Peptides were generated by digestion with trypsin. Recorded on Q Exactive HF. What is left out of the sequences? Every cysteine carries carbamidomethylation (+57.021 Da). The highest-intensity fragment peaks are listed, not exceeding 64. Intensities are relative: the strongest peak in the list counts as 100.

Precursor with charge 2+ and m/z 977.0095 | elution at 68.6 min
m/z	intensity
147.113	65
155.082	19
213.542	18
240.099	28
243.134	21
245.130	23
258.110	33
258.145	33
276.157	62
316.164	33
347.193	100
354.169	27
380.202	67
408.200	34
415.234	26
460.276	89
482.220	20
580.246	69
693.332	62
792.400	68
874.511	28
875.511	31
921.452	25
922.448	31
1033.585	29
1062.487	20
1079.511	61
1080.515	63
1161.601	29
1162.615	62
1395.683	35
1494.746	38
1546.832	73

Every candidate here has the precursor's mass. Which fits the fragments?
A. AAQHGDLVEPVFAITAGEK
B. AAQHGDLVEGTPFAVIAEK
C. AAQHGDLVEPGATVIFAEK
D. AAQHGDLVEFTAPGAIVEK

Answer B: AAQHGDLVEGTPFAVIAEK.

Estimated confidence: 99%
Peaks accounted for: {"147.113": "y1", "245.130": "internal-PF", "258.145": "y2-H2O", "276.157": "y2", "316.164": "internal-PFA", "347.193": "y3", "380.202": "a4", "408.200": "b4", "415.234": "internal-PFAV", "460.276": "y4", "580.246": "b6", "693.332": "b7", "792.400": "b8", "874.511": "y8", "875.511": "y8 M+1", "921.452": "b9", "1062.487": "b11-NH3", "1079.511": "b11", "1080.515": "b11 M+1"}